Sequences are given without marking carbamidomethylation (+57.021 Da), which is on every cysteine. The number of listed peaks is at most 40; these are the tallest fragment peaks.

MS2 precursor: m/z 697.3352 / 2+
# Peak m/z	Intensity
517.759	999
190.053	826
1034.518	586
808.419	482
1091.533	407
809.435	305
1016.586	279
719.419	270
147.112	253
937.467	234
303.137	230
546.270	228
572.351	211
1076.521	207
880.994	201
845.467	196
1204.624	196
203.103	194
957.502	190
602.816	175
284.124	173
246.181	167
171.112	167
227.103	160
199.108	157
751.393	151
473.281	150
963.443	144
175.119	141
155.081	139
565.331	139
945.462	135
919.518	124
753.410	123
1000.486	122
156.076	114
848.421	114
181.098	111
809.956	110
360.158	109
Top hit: (ac)-M(ox)LGPEGGEGYVVK - 99%
Modified residues: acetylation on the N-terminus and oxidation on M1 | Monoisotopic mass: 1392.6595 Da | Precursor mass error: -2.6 ppm | Backbone bonds with an ion: 9 of 12 | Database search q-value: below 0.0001 | Precursor neutral mass: 1392.656 Da
Labelled peaks: y(1) (147.112), y(2) (246.181), y(5) (565.331), y(7) (751.393), y(8) (808.419), y(9) (937.467), y(10) (1034.518), y(10)++ (517.759), y(11) (1091.533), y(11)++ (546.270), y(12) (1204.624), y(12)++ (602.816), b(1) (190.053), b(2) (303.137), b(3) (360.158), GP internal (155.081), LG internal (171.112), PE-CO internal (199.108), PE internal (227.103), GPE internal (284.124)
Further peaks fit a co-eluting peptide: IKAEYEGDGIPTVFVAVAGR, charge 3, m/z 698.04; its peaks: y(1) (175.119), y(5) (473.281), y(6) (572.351), y(7) (719.419), b(9) (963.443), y(10) (1016.586), b(10) (1076.521)

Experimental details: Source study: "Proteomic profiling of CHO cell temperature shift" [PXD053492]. Sample: Cricetulus griseus. The sample: strain: CHO-K1 (monoclonal antibody producing); material: cells; medium: SFM-II; treatment: temperature shift to 31 °C. Proteolysis: trypsin. Acquired on Orbitrap Eclipse with HCD.